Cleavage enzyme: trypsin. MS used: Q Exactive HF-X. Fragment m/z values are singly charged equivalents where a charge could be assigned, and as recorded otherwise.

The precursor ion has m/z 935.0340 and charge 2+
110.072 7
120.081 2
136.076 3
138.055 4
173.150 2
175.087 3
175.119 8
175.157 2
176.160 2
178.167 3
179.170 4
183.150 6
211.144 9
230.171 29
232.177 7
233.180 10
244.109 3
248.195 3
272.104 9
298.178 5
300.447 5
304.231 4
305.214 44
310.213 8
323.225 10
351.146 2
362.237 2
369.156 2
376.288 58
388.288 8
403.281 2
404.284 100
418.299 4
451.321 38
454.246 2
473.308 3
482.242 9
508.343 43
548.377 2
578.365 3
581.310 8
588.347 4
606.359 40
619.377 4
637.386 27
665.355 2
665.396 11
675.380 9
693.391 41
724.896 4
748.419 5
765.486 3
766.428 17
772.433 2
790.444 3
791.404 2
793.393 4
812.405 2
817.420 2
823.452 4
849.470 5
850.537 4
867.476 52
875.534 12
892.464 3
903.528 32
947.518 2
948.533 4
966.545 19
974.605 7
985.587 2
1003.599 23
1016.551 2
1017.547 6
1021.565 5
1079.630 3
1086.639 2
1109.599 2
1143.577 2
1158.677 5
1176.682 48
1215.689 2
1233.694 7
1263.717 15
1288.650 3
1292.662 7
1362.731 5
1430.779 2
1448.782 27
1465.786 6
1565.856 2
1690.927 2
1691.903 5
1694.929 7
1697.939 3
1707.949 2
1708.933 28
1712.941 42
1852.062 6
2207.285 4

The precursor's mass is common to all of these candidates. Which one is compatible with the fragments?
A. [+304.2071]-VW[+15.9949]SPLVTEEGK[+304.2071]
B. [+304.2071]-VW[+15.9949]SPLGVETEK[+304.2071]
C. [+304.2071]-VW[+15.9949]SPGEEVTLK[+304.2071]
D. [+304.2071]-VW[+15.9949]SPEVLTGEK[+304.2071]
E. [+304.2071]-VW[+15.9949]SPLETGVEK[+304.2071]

A
Matched b and y ions stand at 15 for A, 11 for B, 9 for C, 10 for D and 11 for E.

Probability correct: 0.90
Fragment annotation:
404.284: b(1)
376.288: a(1)
867.476: y(5)
1176.682: y(8)
305.214: whole tag
508.343: y(2)
693.391: b(3)
606.359: b(2)
451.321: y(1)
903.528: b(5)
637.386: y(3)
966.545: y(6)
766.428: y(4)
1263.717: y(9)
875.534: a(5)
665.396: a(3)
675.380: b(3)-H2O
211.144: int. PL
310.213: int. PLV
183.150: int. PL-CO
1465.786: y(10)
849.470: y(5)-H2O
1158.677: y(8)-H2O
748.419: y(4)-H2O
298.178: int. SPL
588.347: b(2)-H2O
948.533: y(6)-H2O
619.377: y(3)-H2O
578.365: a(2)
790.444: b(4)
1079.630: y(7)
772.433: b(4)-H2O